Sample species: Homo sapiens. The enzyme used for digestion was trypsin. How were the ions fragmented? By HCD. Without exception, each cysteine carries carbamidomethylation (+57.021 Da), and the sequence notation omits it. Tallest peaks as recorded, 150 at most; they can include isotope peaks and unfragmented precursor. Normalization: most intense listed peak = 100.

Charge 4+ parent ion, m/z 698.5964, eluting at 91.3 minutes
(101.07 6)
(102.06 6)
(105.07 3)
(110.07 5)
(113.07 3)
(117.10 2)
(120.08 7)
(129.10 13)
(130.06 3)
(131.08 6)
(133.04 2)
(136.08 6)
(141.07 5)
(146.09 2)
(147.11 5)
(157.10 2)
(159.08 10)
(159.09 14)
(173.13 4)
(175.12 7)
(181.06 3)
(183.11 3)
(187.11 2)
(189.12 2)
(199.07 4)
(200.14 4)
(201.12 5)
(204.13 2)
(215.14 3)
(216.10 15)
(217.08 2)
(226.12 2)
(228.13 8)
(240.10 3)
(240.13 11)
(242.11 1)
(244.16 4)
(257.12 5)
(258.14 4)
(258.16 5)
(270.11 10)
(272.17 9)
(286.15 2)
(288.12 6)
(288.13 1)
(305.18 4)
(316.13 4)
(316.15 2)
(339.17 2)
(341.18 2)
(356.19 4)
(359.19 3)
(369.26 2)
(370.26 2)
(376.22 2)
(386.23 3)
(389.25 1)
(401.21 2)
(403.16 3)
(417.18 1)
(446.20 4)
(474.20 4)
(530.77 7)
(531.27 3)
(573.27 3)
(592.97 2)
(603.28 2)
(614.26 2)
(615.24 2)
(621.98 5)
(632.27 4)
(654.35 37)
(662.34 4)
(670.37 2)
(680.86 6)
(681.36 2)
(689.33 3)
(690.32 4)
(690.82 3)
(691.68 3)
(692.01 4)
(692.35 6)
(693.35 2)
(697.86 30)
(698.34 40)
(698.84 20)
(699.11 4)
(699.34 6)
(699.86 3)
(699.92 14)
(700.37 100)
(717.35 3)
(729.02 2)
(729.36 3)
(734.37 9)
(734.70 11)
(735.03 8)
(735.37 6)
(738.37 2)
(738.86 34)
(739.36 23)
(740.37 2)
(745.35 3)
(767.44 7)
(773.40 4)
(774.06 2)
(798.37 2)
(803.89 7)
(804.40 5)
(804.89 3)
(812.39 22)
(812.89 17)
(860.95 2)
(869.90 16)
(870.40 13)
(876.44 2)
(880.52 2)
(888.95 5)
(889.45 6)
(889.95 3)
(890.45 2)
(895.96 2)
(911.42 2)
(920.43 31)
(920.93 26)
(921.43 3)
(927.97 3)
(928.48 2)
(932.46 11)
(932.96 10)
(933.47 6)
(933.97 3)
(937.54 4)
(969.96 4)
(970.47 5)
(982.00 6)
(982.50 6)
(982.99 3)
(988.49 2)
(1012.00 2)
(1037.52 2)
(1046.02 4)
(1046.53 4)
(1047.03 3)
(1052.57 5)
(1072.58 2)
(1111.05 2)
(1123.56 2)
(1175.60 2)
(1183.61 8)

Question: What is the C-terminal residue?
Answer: K = lysine.

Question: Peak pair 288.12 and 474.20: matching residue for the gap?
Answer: It works out to 186.08, which fits tryptophan (W) (residue mass 186.08).

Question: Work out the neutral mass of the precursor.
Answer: Taking the proton mass 1.00728 off the m/z and then multiplying by 4 gives 2790.356 Da.

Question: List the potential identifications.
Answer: {"ASEWVQQVSGLMDGKGGGKDVSAQATGK": 0.99}

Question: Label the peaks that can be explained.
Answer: 101.07 [Q immonium], 102.06 [E immonium], 129.10 [y1-H2O], 131.08 [a2], 141.07 [b2-H2O], 147.11 [y1], 159.08 [b2], 159.09 [W immonium], 187.11 [y2-NH3], 204.13 [y2], 240.13 [int(SGL-H2O)], 258.14 [int(SGL)], 270.11 [b3-H2O], 288.12 [b3], 305.18 [y3], 356.19 [int(VQQ)], 359.19 [y4-NH3], 376.22 [y4], 403.16 [int(SEW)], 417.18 [int(GLMD)], 446.20 [a4], 474.20 [b4], 573.27 [b5], 592.97 [y19 3+], 621.98 [y20 3+], 662.34 [y7], 680.86 [y15 2+], 681.36 [y15 2+ M+1], 738.37 [y16 2+], 740.37 [y23 3+], 773.40 [y24 3+], 803.89 [y17 2+], 804.40 [y17 2+ M+1], 804.89 [y17 2+ M+2], 876.44 [y9], 888.95 [y19 2+], 889.45 [y19 2+ M+1], 889.95 [y19 2+ M+2], 890.45 [y19 2+ M+3], 911.42 [b8-NH3], 932.46 [y20 2+], 932.96 [y20 2+ M+1], 933.47 [y20 2+ M+2], 933.97 [y20 2+ M+3], 982.00 [y21 2+], 982.50 [y21 2+ M+1], 982.99 [y21 2+ M+2], 1037.52 [y22-NH3 2+], 1046.02 [y22 2+], 1046.53 [y22 2+ M+1], 1047.03 [y22 2+ M+2], 1175.60 [y13]

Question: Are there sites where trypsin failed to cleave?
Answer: n = 2; after K15 and K19.

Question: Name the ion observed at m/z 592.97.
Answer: m/z 592.97: y19 3+, the last 19 residues (GLMDGKGGGKDVSAQATGK), charge 3+.